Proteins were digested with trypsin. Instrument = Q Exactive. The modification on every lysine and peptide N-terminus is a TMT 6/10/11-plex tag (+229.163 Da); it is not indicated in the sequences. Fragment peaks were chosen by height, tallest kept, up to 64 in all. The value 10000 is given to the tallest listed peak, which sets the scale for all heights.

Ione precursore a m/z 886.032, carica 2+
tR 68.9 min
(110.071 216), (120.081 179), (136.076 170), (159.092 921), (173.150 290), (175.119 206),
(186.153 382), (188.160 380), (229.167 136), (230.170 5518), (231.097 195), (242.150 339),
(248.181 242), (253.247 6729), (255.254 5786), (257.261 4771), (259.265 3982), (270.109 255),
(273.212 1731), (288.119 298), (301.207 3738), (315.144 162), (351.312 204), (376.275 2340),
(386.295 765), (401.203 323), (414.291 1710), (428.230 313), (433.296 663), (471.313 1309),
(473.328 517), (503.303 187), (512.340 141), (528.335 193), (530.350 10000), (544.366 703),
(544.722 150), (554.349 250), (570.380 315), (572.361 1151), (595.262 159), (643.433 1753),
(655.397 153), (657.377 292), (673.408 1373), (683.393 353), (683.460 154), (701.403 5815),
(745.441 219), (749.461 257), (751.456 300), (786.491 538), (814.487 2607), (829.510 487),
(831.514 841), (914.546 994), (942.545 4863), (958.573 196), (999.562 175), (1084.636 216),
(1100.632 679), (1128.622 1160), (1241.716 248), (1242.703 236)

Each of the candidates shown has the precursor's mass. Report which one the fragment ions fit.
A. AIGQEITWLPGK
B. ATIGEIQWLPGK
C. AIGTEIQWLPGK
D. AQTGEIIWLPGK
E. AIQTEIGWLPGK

Choice C (AIGTEIQWLPGK).

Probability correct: 0.99
Fragment annotation: {"y1": 376.275, "y2": 433.296, "y3": 530.350, "y4": 643.433, "y5": 829.510, "b1": 301.207, "b2": 414.291, "b3": 471.313, "b4": 572.361, "b5": 701.403, "b6": 814.487, "b7": 942.545, "b8": 1128.622, "b9": 1241.716, "y3-H2O": 512.340, "b4-H2O": 554.349, "b5-H2O": 683.393, "a1": 273.212, "a2": 386.295, "a4": 544.366, "a5": 673.408, "a6": 786.491, "a7": 914.546, "a8": 1100.632, "internal TE": 231.097, "internal IQ": 242.150, "internal GTE-H2O": 270.109, "internal GTE": 288.119, "internal QW": 315.144, "internal IGTE": 401.203, "internal IQW": 428.230, "immonium W": 159.092, "cleaved tag": 230.170}